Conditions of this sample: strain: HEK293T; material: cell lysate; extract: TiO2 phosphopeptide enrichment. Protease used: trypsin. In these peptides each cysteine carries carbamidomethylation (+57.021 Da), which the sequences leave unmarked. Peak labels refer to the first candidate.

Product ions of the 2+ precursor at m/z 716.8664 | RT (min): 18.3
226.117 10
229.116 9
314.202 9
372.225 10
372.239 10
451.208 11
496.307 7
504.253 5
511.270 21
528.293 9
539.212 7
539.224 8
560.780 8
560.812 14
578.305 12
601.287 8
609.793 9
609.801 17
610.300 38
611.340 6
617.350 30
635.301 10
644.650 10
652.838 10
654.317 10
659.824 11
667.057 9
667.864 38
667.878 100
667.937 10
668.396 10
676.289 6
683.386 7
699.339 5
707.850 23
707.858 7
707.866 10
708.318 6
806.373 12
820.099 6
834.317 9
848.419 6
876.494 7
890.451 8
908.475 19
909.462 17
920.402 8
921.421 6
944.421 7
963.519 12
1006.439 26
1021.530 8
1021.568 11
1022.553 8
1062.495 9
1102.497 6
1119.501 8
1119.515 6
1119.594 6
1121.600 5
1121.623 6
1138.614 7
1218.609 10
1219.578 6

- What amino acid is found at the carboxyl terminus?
  Lysine, symbol K.

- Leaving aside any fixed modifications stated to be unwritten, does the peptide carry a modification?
  Yes. Modification list: phosphorylation on S9.

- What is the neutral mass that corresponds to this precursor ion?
  The calculation (m/z − 1.00728) × 2 returns 1431.718 Da.

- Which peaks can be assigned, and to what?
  {"667.878": "precursor-98^2", "617.350": "y11-98^2", "1006.439": "y8", "511.270": "y9-98^2", "908.475": "y8-98", "609.801": "y10^2", "560.812": "y10-98^2", "578.305": "y5-98", "963.519": "b9-98", "451.208": "y7-18^2", "1218.609": "y10", "372.225": "y3", "635.301": "b11-17^2", "314.202": "b3", "1021.530": "y9-98", "601.287": "y10-17^2", "539.224": "y4", "496.307": "b5-18", "707.858": "precursor-18^2", "876.494": "b8-18", "676.289": "y5", "1119.515": "y9", "611.340": "b6-18", "1102.497": "y9-17"}

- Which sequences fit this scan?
  TLVLSDKHS(+79.97)PQK (prob. 0.99)

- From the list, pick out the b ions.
  b3.

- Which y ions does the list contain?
  y3, y4, y5, y8, y9 and y10.

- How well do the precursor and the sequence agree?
  Computed m/z 716.8634, giving +4.2 ppm error.

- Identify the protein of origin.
  Histone-lysine N-methyltransferase 2C (KMT2C, Q8NEZ4), residues 2803 to 2814.